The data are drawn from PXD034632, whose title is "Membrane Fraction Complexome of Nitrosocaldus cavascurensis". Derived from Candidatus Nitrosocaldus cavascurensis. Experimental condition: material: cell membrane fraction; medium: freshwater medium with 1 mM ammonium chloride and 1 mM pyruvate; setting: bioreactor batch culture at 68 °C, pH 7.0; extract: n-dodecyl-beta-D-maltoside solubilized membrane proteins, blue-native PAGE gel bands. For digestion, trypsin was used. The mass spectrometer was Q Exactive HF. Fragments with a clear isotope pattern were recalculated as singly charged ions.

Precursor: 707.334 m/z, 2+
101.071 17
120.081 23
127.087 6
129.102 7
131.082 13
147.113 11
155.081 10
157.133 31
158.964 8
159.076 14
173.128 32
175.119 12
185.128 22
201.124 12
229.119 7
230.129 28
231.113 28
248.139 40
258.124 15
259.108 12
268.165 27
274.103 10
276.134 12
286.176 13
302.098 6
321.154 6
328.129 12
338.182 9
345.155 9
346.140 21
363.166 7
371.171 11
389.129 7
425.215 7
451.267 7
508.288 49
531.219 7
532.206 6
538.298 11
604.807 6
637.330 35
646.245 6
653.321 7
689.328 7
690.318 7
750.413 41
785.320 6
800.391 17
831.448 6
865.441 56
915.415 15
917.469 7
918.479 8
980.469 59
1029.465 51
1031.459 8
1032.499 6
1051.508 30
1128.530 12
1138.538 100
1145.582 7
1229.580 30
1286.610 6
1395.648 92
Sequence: QFSADDLEGLYR (99%)
Modified residues: none; Elemental formula: C62H92N16O22; Theoretical neutral mass: 1412.6572 Da; Bonds covered: 10 of 11; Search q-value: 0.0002; Protein: Uncharacterized protein (NCAV_1245, A0A2K5ARZ2); Protein positions: 122-133; Stretches of unproven order: Q1-F2
Assigned peaks: a1 (101.071); immonium F (120.081); int SA-CO (131.082); int SA (159.076); y1 (175.119); int DL-CO (201.124); int DL (229.119); a2 (248.139); b2-H2O (258.124); b2-NH3 (259.108); int SAD (274.103); b2 (276.134); int ADD (302.098); y2-NH3 (321.154); y2 (338.182); b3-H2O (345.155); b3-NH3 (346.140); b3 (363.166); int SADD (389.129); y3 (451.267); y4 (508.288); b5-H2O (531.219); b5-NH3 (532.206); y5 (637.330); b6-H2O (646.245); y6 (750.413); y7 (865.441); y8 (980.469); y9 (1051.508); y10 (1138.538)